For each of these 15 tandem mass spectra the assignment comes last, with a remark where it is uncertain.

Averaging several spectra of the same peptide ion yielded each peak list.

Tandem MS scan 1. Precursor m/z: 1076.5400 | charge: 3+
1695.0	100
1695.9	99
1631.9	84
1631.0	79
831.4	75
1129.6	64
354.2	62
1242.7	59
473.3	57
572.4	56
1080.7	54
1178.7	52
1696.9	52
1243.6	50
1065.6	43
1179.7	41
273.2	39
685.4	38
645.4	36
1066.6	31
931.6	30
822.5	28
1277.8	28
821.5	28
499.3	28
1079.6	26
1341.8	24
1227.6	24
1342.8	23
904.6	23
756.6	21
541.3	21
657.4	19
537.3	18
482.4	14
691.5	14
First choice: ISGQEAVAFFQGANLPQQVLAQVWM(ox)HADR (strong)
Calculated monoisotopic mass: 3226.5982 Da
Backbone bonds with an ion: 11 of 28
Fragment ions:
ion	m/z
y_14+	1695.0
y_14+ M+1	1695.9
b_16+ M+1	1631.9
b_16+	1631.0
y_6+	831.4
y_9+	1129.6
y_10+	1242.7
b_11+	1178.7
y_10+ M+1	1243.6
b_11+ M+1	1179.7
y_2-NH3+	273.2
b_7+	685.4
y_5+	645.4
y_11+	1341.8
y_21-H2O++	1227.6
y_11+ M+1	1342.8
y_15++	904.6
b_8+	756.6
a_7+	657.4

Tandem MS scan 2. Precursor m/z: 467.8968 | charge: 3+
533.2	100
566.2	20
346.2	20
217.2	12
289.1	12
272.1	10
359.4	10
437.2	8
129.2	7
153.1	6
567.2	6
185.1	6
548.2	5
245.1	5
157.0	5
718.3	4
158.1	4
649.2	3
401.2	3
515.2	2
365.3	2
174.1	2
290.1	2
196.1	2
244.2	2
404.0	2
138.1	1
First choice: HLLSDSTDPFNR (strong)
Calculated monoisotopic mass: 1400.6684 Da
Backbone bonds with an ion: 3 of 11
Fragment ions:
ion	m/z
y_4+	533.2
b_5+	566.2
b_3-H2O+	346.2
b_4-H2O++	217.2
y_2+	289.1
y_2-NH3+	272.1
b_5+ M+1	567.2
y_1-H2O+	157.0
y_4-H2O+	515.2

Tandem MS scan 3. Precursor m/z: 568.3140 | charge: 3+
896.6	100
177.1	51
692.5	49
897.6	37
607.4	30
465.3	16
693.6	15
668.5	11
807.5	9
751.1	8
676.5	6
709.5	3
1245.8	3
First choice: GFPRPLLDISAANFGK (strong)
Calculated monoisotopic mass: 1701.9202 Da
Backbone bonds with an ion: 5 of 15
Fragment ions:
ion	m/z
b_8+	896.6
a_2+	177.1
y_13-H2O++	692.5
b_8+ M+1	897.6
y_6+	607.4
y_4+	465.3
b_6+	668.5
y_8+	807.5
y_7-H2O+	676.5
y_12+	1245.8

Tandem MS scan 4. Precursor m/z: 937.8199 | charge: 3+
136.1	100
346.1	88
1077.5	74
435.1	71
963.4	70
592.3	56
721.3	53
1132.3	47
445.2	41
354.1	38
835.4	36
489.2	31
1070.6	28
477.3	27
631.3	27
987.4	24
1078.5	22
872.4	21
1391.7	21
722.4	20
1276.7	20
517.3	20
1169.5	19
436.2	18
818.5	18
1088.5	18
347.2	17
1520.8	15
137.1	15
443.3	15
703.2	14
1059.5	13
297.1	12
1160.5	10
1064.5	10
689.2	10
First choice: ISYIAPAGQYNLQ(deam)DTVLELEFQGIK (moderate) / ISYIAPAGQYN(deam)LQDTVLELEFQGIK (very weak)
The site of the modification is ambiguous.
Fragment ions, taking the likeliest candidate:
ion	m/z
Y immonium	136.1
b_3-H2O+	346.1
y_8+	963.4
y_5+	592.3
y_6+	721.3
y_20++	1132.3
y_4+	445.2
b_4+	477.3
y_12+	1391.7
y_6+ M+1	722.4
y_11+	1276.7
y_13+	1520.8
y_6-H2O+	703.2
y_9-NH3+	1059.5
y_5++	297.1
b_11-H2O+	1160.5
b_10+	1064.5

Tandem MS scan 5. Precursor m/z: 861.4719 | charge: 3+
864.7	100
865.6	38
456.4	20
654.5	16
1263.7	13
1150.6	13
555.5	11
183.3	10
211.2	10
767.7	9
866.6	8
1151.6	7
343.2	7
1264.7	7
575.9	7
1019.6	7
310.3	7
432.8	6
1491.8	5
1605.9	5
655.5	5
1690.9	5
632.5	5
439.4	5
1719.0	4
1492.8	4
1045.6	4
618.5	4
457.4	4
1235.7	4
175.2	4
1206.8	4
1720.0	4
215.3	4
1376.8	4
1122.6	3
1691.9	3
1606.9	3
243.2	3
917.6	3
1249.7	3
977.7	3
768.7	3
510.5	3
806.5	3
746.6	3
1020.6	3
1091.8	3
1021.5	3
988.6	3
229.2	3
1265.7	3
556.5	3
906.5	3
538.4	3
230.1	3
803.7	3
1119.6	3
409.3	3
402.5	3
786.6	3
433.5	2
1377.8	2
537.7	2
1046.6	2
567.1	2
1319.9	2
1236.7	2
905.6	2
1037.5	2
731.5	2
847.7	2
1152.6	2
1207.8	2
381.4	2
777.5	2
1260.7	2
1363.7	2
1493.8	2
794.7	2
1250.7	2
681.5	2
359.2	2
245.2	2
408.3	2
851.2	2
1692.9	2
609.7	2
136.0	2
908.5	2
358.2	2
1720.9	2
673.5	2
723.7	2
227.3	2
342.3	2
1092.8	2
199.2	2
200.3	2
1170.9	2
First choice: IEDEYRVNMILDNLPLVVPLAR (very strong)
Calculated monoisotopic mass: 2581.3938 Da
Backbone bonds with an ion: 15 of 21
Fragment ions:
ion	m/z
y_8+	864.7
y_8+ M+1	865.6
y_4+	456.4
y_6+	654.5
b_10+	1263.7
b_9+	1150.6
y_5+	555.5
y_7+	767.7
b_9+ M+1	1151.6
b_10+ M+1	1264.7
b_9++	575.9
b_8+	1019.6
b_12+	1491.8
b_13+	1605.9
y_6+ M+1	655.5
y_4-NH3+	439.4
b_14+	1719.0
b_12+ M+1	1492.8
y_4+ M+1	457.4
y_1+	175.2
y_11+	1206.8
b_14+ M+1	1720.0
a_2+	215.3
b_11+	1376.8
a_9+	1122.6
b_13+ M+1	1606.9
b_2+	243.2
y_9+	977.7
y_7+ M+1	768.7
b_8++	510.5
b_6+	806.5
b_12++	746.6
b_8+ M+1	1020.6
y_10+	1091.8
y_2-NH3+	229.2
y_5+ M+1	556.5
y_5-NH3+	538.4
b_13++	803.7
b_11+ M+1	1377.8
y_12+	1319.9
b_7+	905.6
y_11+ M+1	1207.8
y_10+ M+1	1092.8

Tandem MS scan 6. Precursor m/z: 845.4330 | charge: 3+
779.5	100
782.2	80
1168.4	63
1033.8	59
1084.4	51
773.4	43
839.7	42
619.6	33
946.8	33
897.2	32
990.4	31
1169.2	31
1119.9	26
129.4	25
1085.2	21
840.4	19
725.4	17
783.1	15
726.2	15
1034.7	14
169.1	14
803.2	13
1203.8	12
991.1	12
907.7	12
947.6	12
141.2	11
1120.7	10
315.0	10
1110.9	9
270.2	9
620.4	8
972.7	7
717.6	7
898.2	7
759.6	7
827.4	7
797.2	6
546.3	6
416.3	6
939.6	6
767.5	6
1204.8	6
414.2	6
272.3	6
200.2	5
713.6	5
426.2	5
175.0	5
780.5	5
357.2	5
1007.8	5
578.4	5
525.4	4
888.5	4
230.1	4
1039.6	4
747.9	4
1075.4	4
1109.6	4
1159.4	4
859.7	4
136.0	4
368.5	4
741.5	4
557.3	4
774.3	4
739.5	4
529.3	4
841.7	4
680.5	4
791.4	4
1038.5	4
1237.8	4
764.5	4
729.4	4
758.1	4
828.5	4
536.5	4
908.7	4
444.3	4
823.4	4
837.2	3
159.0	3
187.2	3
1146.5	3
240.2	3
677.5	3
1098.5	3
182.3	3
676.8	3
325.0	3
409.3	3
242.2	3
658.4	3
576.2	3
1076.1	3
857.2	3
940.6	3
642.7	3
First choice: KAPATSSVDDLPDSSRPAPPELAGR (very strong)
Calculated monoisotopic mass: 2533.2772 Da
Backbone bonds with an ion: 13 of 24
Fragment ions:
ion	m/z
y_23+++	779.5
y_15++	782.2
y_23++	1168.4
y_20++	1033.8
y_21++	1084.4
y_12++	619.6
y_18++ or b_19++	946.8
y_17++	897.2
y_19++	990.4
y_22++	1119.9
b_9-NH3+	840.4
y_14++ or b_8-NH3+	725.4
y_24+++	803.2
y_24++	1203.8
y_9+	907.7
y_22-H2O++ or y_22-NH3++	1110.9
y_4+	416.3
b_2+	200.2
y_1+	175.0
y_7+	739.5
y_12+	1237.8
y_9+ M+1	908.7

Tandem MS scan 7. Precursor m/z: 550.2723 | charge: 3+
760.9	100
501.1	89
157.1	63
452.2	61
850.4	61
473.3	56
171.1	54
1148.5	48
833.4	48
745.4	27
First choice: KTDGVAEDAADKATEK (weak)
Fragment ions:
ion	m/z
y_15++	760.9
b_5+	501.1
y_11+	1148.5
y_8+	833.4
y_7-NH3+	745.4

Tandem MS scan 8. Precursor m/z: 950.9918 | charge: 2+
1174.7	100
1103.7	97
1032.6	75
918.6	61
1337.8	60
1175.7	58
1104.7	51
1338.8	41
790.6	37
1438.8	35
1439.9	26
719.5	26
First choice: FTLTTYAANGAAITAASTR (strong)
Calculated monoisotopic mass: 1899.9690 Da
Backbone bonds with an ion: 8 of 18
Fragment ions:
ion	m/z
y_13+	1174.7
y_12+	1103.7
y_11+	1032.6
y_10+	918.6
y_14+	1337.8
y_13+ M+1	1175.7
y_12+ M+1	1104.7
y_14+ M+1	1338.8
y_8+	790.6
y_15+	1438.8
y_15+ M+1	1439.9
y_7+	719.5

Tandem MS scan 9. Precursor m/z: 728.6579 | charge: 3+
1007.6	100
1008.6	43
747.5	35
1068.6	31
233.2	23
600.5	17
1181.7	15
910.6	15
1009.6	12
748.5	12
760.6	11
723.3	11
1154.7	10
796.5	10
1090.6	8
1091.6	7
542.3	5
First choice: GSYGDNASDYM(ox)PYFEVKPK (strong)
Calculated monoisotopic mass: 2182.9517 Da
Backbone bonds with an ion: 6 of 18
Fragment ions:
ion	m/z
y_8+	1007.6
y_8+ M+1	1008.6
y_6+	747.5
y_5+	600.5
y_7+	910.6
y_6+ M+1	748.5
y_12++	760.6
y_9+	1154.7

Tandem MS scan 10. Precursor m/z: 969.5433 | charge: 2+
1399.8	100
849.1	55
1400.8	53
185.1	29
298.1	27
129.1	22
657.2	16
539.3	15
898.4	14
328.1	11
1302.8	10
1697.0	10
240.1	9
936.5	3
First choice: GAIPSLPTETEVLQLIEK (weak)
Fragment ions:
ion	m/z
y_12+	1399.8
y_15++	849.1
y_12+ M+1	1400.8
b_2+	129.1
b_6+	539.3
y_11+	1302.8
y_15+	1697.0

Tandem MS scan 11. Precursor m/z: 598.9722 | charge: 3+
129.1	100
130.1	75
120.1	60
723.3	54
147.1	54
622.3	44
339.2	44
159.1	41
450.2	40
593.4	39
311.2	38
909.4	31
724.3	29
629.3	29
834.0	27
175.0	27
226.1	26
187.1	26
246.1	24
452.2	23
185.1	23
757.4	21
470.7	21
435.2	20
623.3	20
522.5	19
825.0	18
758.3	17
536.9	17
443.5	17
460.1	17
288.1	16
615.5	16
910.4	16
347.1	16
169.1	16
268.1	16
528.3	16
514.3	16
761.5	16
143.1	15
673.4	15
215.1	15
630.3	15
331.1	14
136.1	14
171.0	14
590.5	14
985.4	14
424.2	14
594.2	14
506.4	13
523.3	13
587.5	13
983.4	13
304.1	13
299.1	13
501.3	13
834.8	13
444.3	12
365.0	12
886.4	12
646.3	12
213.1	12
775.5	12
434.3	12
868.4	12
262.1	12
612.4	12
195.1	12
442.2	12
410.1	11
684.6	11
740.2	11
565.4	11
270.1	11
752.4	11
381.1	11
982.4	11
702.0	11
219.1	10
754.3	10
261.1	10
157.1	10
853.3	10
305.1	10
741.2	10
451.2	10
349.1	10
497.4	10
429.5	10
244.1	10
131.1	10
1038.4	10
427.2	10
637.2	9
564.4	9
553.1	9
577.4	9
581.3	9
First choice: KGLQSDKEWTGDGFVK (very strong)
Calculated monoisotopic mass: 1793.8948 Da
Backbone bonds with an ion: 14 of 15
Fragment ions:
ion	m/z
y_1-H2O+	129.1
F immonium	120.1
y_7+	723.3
y_1+	147.1
y_6+	622.3
W immonium	159.1
y_4+	450.2
y_8+	909.4
y_7+ M+1	724.3
b_6+	629.3
y_15++	834.0
y_2+	246.1
b_7+	757.4
y_6+ M+1	623.3
b_15++ or y_15-H2O++	825.0
b_9++	536.9
y_8+ M+1	910.4
b_5+	514.3
b_12++	673.4
b_6+ M+1	630.3
b_10++	587.5
b_3+	299.1
b_8+	886.4
b_14++	775.5
y_5+	565.4
b_13++	702.0
y_4+ M+1	451.2
y_9+	1038.4
b_4+	427.2

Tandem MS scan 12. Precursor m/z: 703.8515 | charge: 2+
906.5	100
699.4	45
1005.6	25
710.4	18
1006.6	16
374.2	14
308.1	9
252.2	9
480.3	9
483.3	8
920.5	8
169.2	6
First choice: GGVGMVHAPNPTNR (weak)
Fragment ions:
ion	m/z
y_8+	906.5
y_9+	1005.6
y_9+ M+1	1006.6
a_5+	374.2
b_6-H2O+	483.3
b_10+	920.5

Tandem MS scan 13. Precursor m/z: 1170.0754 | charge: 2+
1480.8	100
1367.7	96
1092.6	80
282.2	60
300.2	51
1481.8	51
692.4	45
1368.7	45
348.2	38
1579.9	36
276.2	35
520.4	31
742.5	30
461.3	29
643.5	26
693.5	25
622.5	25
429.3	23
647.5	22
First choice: IVSIFAEVLC(cam)N(deam)GTELATDETR (strong)
Calculated monoisotopic mass: 2338.1362 Da
Backbone bonds with an ion: 8 of 20
Fragment ions:
ion	m/z
y_13+	1480.8
y_12+	1367.7
y_10+	1092.6
b_3-H2O+	282.2
b_3+	300.2
y_13+ M+1	1481.8
y_6+	692.4
y_12+ M+1	1368.7
y_14+	1579.9
y_2+	276.2
y_4+	520.4
b_7-H2O+	742.5
y_6+ M+1	693.5

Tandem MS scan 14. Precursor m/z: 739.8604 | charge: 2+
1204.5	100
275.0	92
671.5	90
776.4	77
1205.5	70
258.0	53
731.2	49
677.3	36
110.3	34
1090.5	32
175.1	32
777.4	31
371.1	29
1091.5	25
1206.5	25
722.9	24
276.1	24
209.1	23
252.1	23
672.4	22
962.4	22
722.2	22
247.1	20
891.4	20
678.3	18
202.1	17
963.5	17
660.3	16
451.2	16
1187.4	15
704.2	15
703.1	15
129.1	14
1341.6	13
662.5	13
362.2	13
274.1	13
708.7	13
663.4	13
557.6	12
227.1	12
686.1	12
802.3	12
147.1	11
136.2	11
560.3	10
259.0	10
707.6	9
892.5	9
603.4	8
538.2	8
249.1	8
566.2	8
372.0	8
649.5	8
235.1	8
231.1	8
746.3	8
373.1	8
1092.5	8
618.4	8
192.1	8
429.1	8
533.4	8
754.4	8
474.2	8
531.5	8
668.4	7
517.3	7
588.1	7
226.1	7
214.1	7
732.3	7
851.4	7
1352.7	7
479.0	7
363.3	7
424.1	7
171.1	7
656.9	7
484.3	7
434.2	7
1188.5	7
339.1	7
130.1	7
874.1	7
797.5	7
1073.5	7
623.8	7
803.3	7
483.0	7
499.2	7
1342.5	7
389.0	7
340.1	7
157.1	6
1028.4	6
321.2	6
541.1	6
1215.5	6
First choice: HHNQADVPEIYR (very strong)
Calculated monoisotopic mass: 1477.7062 Da
Backbone bonds with an ion: 9 of 11
Fragment ions:
ion	m/z
y_10+	1204.5
b_2+	275.0
y_11++	671.5
y_6+	776.4
y_10+ M+1	1205.5
precursor-H2O++	731.2
y_5+	677.3
y_9+	1090.5
y_1+	175.1
y_6+ M+1	777.4
b_3-H2O+	371.1
y_9+ M+1	1091.5
y_8+	962.4
a_2+	247.1
y_7+	891.4
y_5+ M+1	678.3
y_8+ M+1	963.5
y_5-NH3+	660.3
y_3+	451.2
b_6+	703.1
y_11+	1341.6
y_11-H2O++	662.5
b_6-NH3+	686.1
b_7+	802.3
Y immonium	136.2
a_5+	560.3
y_7+ M+1	892.5
b_3-H2O+ M+1	372.0
b_5+	588.1
y_3-NH3+	434.2
y_9-NH3+	1073.5
b_7+ M+1	803.3
b_4-H2O+	499.2
y_11+ M+1	1342.5
y_1-H2O+	157.1
b_9+	1028.4
y_2-NH3+	321.2

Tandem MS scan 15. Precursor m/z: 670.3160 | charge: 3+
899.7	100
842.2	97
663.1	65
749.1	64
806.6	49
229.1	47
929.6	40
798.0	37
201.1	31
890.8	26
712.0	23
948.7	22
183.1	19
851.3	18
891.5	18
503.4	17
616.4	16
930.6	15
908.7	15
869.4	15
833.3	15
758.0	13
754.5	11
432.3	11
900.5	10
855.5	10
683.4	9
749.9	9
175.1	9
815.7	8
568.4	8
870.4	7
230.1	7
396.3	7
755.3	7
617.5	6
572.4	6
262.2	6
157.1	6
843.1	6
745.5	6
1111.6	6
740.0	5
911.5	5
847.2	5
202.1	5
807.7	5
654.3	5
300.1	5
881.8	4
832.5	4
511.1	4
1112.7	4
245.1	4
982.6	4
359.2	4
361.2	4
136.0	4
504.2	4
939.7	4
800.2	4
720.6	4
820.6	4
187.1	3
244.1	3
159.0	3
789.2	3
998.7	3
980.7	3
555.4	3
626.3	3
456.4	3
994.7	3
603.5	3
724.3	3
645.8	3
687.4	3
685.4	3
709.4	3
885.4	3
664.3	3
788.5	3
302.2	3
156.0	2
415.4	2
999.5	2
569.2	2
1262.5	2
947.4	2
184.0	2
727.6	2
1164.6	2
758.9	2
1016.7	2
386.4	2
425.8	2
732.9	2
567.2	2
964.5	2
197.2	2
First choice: IDADGDGRIS(ph)PSELAAVSR (very strong)
Calculated monoisotopic mass: 2007.9263 Da
Backbone bonds with an ion: 15 of 18
Fragment ions:
ion	m/z
y_18-H3PO4++	899.7
y_17-H3PO4++	842.2
y_13-H3PO4++	663.1
y_15-H3PO4++	749.1
y_16-H3PO4++	806.6
b_2+	229.1
y_9+	929.6
y_15++	798.0
a_2+	201.1
y_17++	890.8
y_13++	712.0
y_18++	948.7
y_5+	503.4
y_6+	616.4
y_9+ M+1	930.6
b_18-H3PO4++	869.4
y_4+	432.3
y_16++	855.5
y_12++	683.4
y_1+	175.1
y_6+ M+1	617.5
y_2+	262.2
y_7+	745.5
b_3+	300.1
y_8+	832.5
y_3+	361.2
y_5+ M+1	504.2

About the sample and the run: Sampled organism(s): Zea mays. The fragments were produced by HCD. Fragment m/z values are accurate only to about 0.5.